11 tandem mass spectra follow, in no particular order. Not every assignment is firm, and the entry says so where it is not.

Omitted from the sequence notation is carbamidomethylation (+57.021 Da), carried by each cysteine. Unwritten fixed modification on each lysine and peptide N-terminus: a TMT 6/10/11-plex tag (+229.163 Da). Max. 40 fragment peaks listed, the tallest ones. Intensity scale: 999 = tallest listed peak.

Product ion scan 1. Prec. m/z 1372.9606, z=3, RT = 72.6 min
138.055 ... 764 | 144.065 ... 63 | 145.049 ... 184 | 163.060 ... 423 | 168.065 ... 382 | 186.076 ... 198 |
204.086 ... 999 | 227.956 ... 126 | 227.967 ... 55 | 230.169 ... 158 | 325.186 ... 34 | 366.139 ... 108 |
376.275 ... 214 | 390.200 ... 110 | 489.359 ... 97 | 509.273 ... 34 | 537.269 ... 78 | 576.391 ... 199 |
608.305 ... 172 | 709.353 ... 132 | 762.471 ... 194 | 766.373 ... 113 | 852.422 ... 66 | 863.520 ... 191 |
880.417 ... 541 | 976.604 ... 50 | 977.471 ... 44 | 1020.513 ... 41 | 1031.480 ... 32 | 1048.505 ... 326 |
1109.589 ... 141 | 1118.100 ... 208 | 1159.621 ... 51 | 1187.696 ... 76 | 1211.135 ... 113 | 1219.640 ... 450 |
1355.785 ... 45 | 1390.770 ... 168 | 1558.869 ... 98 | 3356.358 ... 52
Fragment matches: 376.275 is y1; 489.359 is y2; 576.391 is y3; 762.471 is y4; 863.520 is y5; 976.604 is y6; 1187.696 is y8; 1355.785 is y10; 390.200 is b1; 537.269 is b2; 608.305 is b3; 709.353 is b4; 766.373 is b5; 880.417 is b6; 977.471 is b7; 1048.505 is b8; 1031.480 is b8-NH3; 509.273 is a2; 852.422 is a6; 1020.513 is a8; 138.055 is ox HexNAc fragment; 144.065 is ox HexNAc fragment; 168.065 is ox HexNAc-2H2O; 186.076 is ox HexNAc-H2O; 204.086 is ox HexNAc; 366.139 is ox HexHexNAc; 1118.100 is Y0^2+; 1219.640 is Y1^2+; 325.186 is int PNI; 230.169 is whole tag
Sequence: CFATGNPAPNITWSLK, glycosylated (about 1882 Da of glycan, composition uncertain)
Confidence: fairly high
Other possibilities: none

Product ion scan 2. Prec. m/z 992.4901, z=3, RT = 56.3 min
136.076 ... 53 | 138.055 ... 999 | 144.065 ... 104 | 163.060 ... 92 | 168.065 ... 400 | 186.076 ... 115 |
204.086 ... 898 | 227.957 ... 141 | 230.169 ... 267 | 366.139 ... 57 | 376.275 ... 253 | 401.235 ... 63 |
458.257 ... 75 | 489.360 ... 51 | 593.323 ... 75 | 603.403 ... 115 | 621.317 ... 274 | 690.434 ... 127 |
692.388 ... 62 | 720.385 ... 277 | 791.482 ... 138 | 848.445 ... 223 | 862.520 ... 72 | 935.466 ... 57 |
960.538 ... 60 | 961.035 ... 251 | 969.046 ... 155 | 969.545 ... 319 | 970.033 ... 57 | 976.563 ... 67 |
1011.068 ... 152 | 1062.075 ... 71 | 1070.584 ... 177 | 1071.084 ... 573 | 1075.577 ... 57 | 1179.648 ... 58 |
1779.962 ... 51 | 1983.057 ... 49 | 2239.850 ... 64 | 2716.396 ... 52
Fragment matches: 376.275 is y1; 489.360 is y2; 603.403 is y3; 690.434 is y4; 791.482 is y5; 862.520 is y6; 976.563 is y7; 401.235 is b2; 458.257 is b3; 621.317 is b4; 720.385 is b5; 848.445 is b6; 1075.577 is b8; 593.323 is a4; 692.388 is a5; 138.055 is ox HexNAc fragment; 144.065 is ox HexNAc fragment; 168.065 is ox HexNAc-2H2O; 186.076 is ox HexNAc-H2O; 204.086 is ox HexNAc; 366.139 is ox HexHexNAc; 969.046 is Y0^2+; 1070.584 is Y1^2+; 136.076 is immonium Y; 230.169 is whole tag; 969.545 is Y0^2+ isotope
Sequence: GNGYVQLNATSNLK plus an N-glycan near 1038 Da; its composition is open
Confidence: fairly high
Other possibilities: none

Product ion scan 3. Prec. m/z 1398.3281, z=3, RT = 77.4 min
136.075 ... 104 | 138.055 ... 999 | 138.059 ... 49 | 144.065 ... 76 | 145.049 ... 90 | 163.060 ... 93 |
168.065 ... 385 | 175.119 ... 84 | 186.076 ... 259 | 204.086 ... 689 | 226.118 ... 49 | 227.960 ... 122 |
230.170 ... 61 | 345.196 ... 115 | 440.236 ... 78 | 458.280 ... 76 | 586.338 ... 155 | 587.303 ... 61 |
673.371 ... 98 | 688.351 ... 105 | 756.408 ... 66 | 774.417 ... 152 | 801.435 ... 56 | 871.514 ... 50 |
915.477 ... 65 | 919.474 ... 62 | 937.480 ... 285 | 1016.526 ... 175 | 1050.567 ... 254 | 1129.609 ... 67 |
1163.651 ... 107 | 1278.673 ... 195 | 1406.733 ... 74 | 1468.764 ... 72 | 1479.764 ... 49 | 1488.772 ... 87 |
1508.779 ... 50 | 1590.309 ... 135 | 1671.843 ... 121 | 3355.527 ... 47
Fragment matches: none made
Sequence: unknown

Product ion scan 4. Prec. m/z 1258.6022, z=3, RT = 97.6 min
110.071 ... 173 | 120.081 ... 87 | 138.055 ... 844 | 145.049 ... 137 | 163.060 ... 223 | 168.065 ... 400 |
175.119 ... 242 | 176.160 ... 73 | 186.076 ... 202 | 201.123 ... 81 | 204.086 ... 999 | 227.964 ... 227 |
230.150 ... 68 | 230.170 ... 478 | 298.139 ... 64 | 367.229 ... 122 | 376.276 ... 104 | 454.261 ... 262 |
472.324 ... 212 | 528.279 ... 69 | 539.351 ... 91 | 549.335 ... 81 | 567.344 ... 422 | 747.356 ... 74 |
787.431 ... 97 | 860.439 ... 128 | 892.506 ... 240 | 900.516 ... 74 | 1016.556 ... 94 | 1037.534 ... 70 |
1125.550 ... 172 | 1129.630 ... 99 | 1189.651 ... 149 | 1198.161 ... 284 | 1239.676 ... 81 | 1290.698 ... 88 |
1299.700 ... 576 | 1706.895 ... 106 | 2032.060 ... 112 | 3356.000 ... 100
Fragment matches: 175.119 is y1; 472.324 is y4; 787.431 is y7; 900.516 is y8; 1129.630 is y10; 367.229 is b1; 454.261 is b2; 567.344 is b3; 892.506 is b6; 549.335 is b3-H2O; 539.351 is a3; 138.055 is ox HexNAc fragment; 168.065 is ox HexNAc-2H2O; 186.076 is ox HexNAc-H2O; 204.086 is ox HexNAc; 1198.161 is Y0^2+; 1299.700 is Y1^2+; 201.123 is int SL; 110.071 is immonium H; 120.081 is immonium F; 230.170 is whole tag
Sequence: HSLPIDLN(HexNAc2Hex6)FTQLAEDALLR
Confidence: fairly high
Other possibilities: none

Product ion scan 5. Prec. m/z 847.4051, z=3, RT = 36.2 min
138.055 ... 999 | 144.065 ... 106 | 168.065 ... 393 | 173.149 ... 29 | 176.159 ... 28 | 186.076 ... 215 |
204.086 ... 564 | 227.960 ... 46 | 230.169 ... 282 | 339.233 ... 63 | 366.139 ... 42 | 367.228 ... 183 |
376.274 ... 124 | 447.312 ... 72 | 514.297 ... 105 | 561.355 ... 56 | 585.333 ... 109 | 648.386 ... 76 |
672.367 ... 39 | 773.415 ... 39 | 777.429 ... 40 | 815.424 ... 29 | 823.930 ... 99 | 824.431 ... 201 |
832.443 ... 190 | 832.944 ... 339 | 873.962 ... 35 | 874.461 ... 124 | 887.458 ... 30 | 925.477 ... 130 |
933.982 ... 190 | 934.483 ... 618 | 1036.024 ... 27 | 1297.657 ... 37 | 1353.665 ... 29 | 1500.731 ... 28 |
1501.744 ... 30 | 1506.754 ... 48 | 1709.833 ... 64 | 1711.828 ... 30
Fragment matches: 376.274 is y1; 447.312 is y2; 561.355 is y3; 648.386 is y4; 777.429 is y5; 1297.657 is y10; 367.228 is b1; 514.297 is b2; 585.333 is b3; 672.367 is b4; 773.415 is b5; 887.458 is b6; 339.233 is a1; 138.055 is ox HexNAc fragment; 144.065 is ox HexNAc fragment; 168.065 is ox HexNAc-2H2O; 186.076 is ox HexNAc-H2O; 204.086 is ox HexNAc; 366.139 is ox HexHexNAc; 832.443 is Y0^2+; 933.982 is Y1^2+; 230.169 is whole tag; 832.944 is Y0^2+ isotope
Sequence: HFASTNESNAK plus an N-glycan near 876 Da; its composition is open
Confidence: fairly high
Other possibilities: none

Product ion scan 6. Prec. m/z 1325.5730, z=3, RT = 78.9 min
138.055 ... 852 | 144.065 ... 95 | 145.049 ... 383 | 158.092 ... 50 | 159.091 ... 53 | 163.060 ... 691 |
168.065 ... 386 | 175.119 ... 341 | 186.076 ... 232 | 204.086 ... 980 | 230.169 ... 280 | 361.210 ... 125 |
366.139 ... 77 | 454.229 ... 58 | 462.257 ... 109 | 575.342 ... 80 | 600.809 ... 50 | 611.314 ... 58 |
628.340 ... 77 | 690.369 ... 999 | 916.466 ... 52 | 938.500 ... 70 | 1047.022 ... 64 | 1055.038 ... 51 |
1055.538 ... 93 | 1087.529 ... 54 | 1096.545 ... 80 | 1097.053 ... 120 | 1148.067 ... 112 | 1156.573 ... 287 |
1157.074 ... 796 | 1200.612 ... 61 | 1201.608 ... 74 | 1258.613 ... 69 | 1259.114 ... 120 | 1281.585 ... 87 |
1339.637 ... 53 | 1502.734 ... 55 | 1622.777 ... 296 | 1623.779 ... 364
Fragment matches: 175.119 is y1; 361.210 is b1; 462.257 is b2; 575.342 is b3; 690.369 is b4; 916.466 is b6; 1087.529 is b8; 1200.612 is b9; 158.092 is y1-NH3; 138.055 is ox HexNAc fragment; 144.065 is ox HexNAc fragment; 168.065 is ox HexNAc-2H2O; 186.076 is ox HexNAc-H2O; 204.086 is ox HexNAc; 366.139 is ox HexHexNAc; 1055.038 is Y0^2+; 1156.573 is Y1^2+; 159.091 is immonium W; 230.169 is whole tag; 1055.538 is Y0^2+ isotope; 1157.074 is Y1^2+ isotope; 1201.608 is b9 isotope
Sequence: MTLDPEGNLWFSN(HexNAc2Hex9)VTR with an M+1 precursor
Confidence: fairly high
Other possibilities: none

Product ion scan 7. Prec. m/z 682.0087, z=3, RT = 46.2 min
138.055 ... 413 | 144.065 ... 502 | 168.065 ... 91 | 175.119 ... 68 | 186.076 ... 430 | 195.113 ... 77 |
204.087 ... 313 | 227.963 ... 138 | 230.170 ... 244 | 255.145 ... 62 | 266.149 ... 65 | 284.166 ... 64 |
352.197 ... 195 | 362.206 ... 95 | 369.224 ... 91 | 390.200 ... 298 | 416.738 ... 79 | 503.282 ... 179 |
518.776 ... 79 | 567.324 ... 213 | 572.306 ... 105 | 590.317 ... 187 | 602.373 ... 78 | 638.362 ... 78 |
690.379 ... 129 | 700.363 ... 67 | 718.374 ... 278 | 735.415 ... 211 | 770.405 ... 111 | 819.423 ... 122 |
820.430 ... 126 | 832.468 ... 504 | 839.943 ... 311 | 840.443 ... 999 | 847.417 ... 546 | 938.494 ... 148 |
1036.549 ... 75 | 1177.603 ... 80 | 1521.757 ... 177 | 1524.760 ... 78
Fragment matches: 175.119 is y1; 369.224 is y3; 567.324 is y5; 284.166 is y5^2+; 638.362 is y6; 735.415 is y7; 832.468 is y8; 416.738 is y8^2+; 390.200 is b1; 503.282 is b2; 590.317 is b3; 718.374 is b4; 847.417 is b5; 255.145 is y2-NH3; 352.197 is y3-NH3; 572.306 is b3-H2O; 700.363 is b4-H2O; 362.206 is a1; 690.379 is a4; 819.423 is a5; 138.055 is ox HexNAc fragment; 144.065 is ox HexNAc fragment; 168.065 is ox HexNAc-2H2O; 186.076 is ox HexNAc-H2O; 204.087 is ox HexNAc; 839.943 is Y0^2+; 195.113 is int PP; 266.149 is int PPA; 230.170 is whole tag; 820.430 is a5 isotope
Sequence: CLSQEPPAPTPPR + O-linked sugar of composition HexNAc1Hex1 (+365.132 Da) (site open)
Confidence: fairly high
Other possibilities: none

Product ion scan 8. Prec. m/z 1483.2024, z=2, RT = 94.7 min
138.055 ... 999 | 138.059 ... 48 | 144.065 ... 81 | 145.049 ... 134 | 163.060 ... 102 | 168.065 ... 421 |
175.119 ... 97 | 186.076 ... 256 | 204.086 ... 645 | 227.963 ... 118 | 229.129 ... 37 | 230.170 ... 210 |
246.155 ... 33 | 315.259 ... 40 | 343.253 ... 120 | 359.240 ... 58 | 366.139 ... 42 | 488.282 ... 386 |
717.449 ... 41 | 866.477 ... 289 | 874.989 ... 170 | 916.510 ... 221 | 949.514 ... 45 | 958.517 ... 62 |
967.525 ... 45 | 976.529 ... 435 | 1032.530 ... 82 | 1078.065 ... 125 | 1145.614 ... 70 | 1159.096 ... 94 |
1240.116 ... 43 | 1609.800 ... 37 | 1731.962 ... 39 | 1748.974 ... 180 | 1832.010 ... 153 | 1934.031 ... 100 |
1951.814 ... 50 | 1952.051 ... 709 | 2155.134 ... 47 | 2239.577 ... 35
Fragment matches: 175.119 is y1; 246.155 is y2; 359.240 is y3; 488.282 is y4; 1032.530 is y9; 1145.614 is y10; 343.253 is b1; 717.449 is b4; 229.129 is y2-NH3; 315.259 is a1; 138.055 is ox HexNAc fragment; 144.065 is ox HexNAc fragment; 168.065 is ox HexNAc-2H2O; 186.076 is ox HexNAc-H2O; 204.086 is ox HexNAc; 366.139 is ox HexHexNAc; 874.989 is Y0^2+; 976.529 is Y1^2+; 1078.065 is Y2^2+; 1159.096 is Y3^2+; 1240.116 is Y4^2+; 1748.974 is Y0; 1952.051 is Y1; 2155.134 is Y2; 230.170 is whole tag
Sequence: LFN(HexNAc2Hex5)LSQTLDEIAR
Confidence: fairly high
Other possibilities: none

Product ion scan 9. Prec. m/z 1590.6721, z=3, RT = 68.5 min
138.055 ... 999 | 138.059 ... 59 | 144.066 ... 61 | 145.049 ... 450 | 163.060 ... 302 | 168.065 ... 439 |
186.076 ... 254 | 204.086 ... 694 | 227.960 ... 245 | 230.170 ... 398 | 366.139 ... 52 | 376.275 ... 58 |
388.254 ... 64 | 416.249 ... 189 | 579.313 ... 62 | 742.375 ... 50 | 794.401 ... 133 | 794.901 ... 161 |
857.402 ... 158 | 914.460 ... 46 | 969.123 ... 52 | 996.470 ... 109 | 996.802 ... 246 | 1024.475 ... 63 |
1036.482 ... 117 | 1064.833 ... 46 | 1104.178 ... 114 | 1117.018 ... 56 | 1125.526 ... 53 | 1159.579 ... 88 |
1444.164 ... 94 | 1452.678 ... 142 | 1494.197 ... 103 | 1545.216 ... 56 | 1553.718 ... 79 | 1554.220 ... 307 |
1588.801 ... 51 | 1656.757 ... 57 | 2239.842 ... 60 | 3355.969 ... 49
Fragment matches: none made
Sequence: no confident match

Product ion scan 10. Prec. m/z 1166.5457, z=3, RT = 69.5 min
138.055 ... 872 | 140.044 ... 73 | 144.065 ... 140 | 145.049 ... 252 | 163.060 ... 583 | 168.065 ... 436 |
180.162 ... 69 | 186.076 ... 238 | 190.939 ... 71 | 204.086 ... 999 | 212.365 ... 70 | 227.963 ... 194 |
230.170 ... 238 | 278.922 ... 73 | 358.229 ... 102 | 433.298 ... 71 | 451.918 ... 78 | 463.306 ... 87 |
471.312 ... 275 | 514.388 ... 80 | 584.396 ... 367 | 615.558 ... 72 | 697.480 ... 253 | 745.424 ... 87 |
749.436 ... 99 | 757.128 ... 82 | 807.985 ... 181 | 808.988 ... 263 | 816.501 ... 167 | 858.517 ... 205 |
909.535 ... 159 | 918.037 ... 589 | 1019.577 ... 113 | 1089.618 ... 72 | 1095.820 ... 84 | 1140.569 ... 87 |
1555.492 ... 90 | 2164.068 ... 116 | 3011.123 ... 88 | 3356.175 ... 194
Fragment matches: 463.306 is y2; 749.436 is y5; 358.229 is b1; 471.312 is b2; 584.396 is b3; 697.480 is b4; 138.055 is ox HexNAc fragment; 144.065 is ox HexNAc fragment; 168.065 is ox HexNAc-2H2O; 186.076 is ox HexNAc-H2O; 204.086 is ox HexNAc; 816.501 is Y0^2+; 918.037 is Y1^2+; 1019.577 is Y2^2+; 230.170 is whole tag
Sequence: QLLLWAN(HexNAc2Hex9)TSK with an M+1 precursor
Confidence: fairly high
Other possibilities: none

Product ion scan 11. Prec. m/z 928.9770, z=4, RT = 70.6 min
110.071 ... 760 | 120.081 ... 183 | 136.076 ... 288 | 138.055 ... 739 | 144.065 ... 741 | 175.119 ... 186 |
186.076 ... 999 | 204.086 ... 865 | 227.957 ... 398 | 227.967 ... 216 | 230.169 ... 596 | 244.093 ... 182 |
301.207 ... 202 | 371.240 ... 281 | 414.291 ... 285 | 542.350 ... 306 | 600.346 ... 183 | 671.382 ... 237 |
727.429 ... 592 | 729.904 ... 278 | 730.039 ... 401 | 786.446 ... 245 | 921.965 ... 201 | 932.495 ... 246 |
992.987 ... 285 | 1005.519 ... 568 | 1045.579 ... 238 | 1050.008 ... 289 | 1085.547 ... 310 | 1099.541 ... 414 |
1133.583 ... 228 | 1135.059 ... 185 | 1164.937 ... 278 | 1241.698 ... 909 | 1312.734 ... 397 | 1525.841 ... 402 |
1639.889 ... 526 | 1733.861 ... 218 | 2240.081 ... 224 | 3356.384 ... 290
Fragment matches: none made
Sequence: no peptide assigned

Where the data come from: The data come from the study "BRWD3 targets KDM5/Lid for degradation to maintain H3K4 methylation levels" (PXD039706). The sample analysed here came from Drosophila melanogaster. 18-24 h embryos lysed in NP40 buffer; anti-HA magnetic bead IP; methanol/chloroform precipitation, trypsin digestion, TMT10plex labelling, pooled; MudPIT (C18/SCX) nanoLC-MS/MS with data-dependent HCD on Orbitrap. Conditions of this sample: material: embryos; time: 18-24 h after egg laying; extract: anti-HA immunoprecipitation; mixed conditions: BRWD3-HA IP and Oregon-R control IP, 3 replicates each. The digest was prepared with trypsin. Instrument used: Orbitrap Fusion. Fragmentation used: HCD.